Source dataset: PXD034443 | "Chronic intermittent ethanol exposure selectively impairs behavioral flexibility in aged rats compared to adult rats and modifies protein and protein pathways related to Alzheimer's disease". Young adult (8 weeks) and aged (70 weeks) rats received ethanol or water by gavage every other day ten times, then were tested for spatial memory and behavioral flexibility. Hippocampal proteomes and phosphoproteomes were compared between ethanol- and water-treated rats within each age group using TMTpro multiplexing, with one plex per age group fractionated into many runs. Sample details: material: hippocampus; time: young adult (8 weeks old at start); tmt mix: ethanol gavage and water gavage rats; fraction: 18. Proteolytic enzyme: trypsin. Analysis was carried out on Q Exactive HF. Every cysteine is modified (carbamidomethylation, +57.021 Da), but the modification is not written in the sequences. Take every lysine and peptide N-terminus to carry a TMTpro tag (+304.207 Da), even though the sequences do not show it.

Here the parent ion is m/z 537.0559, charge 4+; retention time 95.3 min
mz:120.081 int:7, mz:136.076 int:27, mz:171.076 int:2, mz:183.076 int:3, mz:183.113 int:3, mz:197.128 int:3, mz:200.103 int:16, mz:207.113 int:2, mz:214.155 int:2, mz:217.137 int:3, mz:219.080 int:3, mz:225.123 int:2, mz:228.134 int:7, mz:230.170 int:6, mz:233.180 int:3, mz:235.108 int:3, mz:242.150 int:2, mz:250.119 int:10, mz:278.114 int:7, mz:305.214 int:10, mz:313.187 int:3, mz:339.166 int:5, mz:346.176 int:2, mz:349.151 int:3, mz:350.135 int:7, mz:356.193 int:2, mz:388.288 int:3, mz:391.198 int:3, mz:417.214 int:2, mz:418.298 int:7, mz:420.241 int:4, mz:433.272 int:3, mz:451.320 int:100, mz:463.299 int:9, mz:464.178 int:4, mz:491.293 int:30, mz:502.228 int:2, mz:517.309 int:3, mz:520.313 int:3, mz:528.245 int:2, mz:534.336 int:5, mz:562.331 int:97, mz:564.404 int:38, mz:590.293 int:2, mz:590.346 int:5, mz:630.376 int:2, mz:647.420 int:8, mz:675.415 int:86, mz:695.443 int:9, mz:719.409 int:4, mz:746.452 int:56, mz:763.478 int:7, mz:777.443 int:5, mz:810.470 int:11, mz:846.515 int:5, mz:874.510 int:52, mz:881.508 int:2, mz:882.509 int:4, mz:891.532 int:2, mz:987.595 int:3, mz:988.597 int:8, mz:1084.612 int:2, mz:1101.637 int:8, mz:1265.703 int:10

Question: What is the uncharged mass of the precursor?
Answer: 2144.194 Da, where the mass equals 4 times (m/z − 1.00728).

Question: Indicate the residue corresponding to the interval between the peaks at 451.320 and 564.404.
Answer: A difference of 113.084 is observed; it matches leucine or isoleucine (L/I), residue mass 113.084.

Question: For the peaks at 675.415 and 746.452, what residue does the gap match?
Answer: The two peaks differ by 71.037; this matches alanine (A), residue mass 71.037.

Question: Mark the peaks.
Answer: 451.320 y1+ +K, 564.404 y2+ +L, 695.443 y3+ +M, 810.470 y4+ +D, 881.508 y5+ +A, 491.293 b1+ +W, 562.331 b2+ +A, 675.415 b3+ +I, 746.452 b4+ +A, 874.510 b5+ +Q, 987.595 b6+ +L, 1101.637 b7+ +N, 1084.612 b7-NH3+, 463.299 a1+, 534.336 a2+, 647.420 a3+, 846.515 a5+, 200.103 int AQ, 207.113 int YA-CO, 214.155 int QL-CO, 228.134 int LN, 235.108 int YA, 242.150 int QL, 250.119 int NY-CO, 278.114 int NY, 313.187 int IAQ, 349.151 int NYA, 350.135 int YAD, 356.193 int QLN, 391.198 int LNY, 464.178 int NYAD, 136.076 imm(Y), 305.214 tag ion

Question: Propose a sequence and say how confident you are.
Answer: WAIAQLNYADMLK, very high, 99%

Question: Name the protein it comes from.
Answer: Cytoplasmic dynein 1 heavy chain 1 (Dync1h1, P38650), residues 3393 to 3405; it is shared, with other genes numbering 1.